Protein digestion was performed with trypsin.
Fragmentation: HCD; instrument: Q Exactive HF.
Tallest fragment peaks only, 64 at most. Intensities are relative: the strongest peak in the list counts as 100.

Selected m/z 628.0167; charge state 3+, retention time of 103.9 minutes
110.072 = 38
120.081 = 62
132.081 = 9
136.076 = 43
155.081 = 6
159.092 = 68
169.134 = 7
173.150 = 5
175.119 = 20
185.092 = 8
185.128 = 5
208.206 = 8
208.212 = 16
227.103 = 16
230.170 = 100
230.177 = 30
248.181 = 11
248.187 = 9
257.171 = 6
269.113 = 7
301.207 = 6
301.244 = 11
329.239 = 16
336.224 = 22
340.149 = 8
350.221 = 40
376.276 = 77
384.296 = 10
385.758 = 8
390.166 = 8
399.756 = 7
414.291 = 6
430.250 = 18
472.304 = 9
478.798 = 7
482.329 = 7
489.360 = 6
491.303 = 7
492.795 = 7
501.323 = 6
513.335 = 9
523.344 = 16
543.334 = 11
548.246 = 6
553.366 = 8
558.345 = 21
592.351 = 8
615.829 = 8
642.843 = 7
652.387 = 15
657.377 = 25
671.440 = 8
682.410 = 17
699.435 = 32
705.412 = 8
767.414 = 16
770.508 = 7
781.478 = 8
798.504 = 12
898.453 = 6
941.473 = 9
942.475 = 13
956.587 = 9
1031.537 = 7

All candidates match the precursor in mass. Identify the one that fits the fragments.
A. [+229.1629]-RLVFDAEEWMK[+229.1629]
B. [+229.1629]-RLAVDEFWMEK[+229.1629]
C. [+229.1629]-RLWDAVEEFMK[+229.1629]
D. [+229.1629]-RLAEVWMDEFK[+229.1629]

The answer is D.

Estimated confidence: very high
Peak annotations:
- 376.276: y1+
- 523.344: y2+
- 652.387: y3+
- 767.414: y4+
- 898.453: y5+
- 699.435: b4+
- 350.221: b4++
- 798.504: b5+
- 399.756: b5++
- 492.795: b6++
- 615.829: b8++
- 482.329: b2-NH3+
- 553.366: b3-NH3+
- 682.410: b4-NH3+
- 781.478: b5-NH3+
- 671.440: a4+
- 770.508: a5+
- 120.081: immonium F
- 159.092: immonium W
- 230.170: intact tag